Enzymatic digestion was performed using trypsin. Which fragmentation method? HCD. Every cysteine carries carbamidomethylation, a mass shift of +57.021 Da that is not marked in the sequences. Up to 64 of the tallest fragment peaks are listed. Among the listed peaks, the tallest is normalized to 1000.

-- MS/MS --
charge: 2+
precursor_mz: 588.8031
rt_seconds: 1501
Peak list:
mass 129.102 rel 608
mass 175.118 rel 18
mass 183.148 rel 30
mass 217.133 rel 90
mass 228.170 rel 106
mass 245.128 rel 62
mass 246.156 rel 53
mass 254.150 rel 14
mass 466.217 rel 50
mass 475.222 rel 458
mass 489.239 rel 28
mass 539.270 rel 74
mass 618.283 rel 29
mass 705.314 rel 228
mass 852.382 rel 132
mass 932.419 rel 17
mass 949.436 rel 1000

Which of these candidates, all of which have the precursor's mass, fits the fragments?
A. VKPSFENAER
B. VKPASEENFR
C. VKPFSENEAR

C, peptide VKPFSENEAR. Count the b and y ions that match: 8 for A, 6 for B and 10 for C.

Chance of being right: 99%
Peak annotations:
175.118,y1
246.156,y2
489.239,y4
618.283,y5
705.314,y6
852.382,y7
949.436,y8
475.222,y8 2+
539.270,y9 2+
228.170,b2
466.217,y8-H2O 2+
217.133,PF-CO internal
245.128,PF internal